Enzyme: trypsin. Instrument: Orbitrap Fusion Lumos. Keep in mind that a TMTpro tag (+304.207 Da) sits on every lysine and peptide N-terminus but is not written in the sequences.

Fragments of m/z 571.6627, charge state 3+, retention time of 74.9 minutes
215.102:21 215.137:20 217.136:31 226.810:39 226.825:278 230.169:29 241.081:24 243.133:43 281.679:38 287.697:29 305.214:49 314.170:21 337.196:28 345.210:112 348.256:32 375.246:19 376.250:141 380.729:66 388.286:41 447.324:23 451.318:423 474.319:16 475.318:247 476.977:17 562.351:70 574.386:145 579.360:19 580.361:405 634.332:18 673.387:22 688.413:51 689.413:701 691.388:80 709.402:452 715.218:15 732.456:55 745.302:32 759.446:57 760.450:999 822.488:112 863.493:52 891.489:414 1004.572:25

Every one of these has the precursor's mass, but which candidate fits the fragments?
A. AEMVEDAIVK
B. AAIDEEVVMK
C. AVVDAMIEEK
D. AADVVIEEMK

C.

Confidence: secure, 99%
Ion assignments: 760.450 b(5); 689.413 b(4); 709.402 y(3); 451.318 y(1); 891.489 b(6); 580.361 y(2); 475.318 b(2); 574.386 b(3); 376.250 b(1); 822.488 y(4); 691.388 y(3)-H2O; 562.351 y(2)-H2O; 732.456 a(5); 863.493 a(6); 305.214 intact tag; 243.133 int(IE); 281.679 y(2)-H2O²⁺; 348.256 a(1); 1004.572 b(7); 447.324 a(2); 215.102 int(VD); 314.170 int(VVD); 215.137 int(IE-CO)